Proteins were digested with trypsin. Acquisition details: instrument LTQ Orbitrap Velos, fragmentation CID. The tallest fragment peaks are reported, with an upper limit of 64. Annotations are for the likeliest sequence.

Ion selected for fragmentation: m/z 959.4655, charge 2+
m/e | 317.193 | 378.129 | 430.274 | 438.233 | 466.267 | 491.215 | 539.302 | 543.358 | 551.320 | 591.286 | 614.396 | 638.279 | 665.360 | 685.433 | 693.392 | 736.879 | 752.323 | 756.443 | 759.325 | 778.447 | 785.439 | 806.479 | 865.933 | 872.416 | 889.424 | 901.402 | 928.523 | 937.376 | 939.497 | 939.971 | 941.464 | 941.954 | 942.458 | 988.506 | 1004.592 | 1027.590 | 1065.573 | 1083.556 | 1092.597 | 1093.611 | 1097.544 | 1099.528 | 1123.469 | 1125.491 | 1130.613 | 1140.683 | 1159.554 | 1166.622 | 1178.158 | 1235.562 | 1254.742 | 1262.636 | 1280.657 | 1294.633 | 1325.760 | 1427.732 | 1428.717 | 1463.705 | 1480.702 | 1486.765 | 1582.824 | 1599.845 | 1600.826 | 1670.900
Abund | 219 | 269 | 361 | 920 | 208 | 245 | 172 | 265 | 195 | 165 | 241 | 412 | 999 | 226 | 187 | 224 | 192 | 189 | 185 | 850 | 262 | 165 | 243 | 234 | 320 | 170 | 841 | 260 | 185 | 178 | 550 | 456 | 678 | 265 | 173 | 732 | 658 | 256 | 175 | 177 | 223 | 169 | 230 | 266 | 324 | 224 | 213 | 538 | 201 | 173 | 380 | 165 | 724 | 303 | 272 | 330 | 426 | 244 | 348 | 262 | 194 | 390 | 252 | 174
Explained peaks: y(4) at 438.233, y(5) at 551.320, y(6) at 665.360, y(7) at 778.447, y(9) at 1065.573, y(10) at 1166.622, y(11) at 1280.657, y(12) at 1427.732, b(3) at 378.129, b(4) at 491.215, b(5) at 638.279, b(6) at 752.323, b(12) at 1480.702, y(11)-18 at 1262.636, b(9)-17 at 1123.469, b(10)-18 at 1235.562
Putative IDs:
1. FN[+0.9840]DLFNTTWLNIYAGK [0.95]
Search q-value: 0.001
Residues whose order the peaks leave open: F1-D3, T8-W9, Y13-K16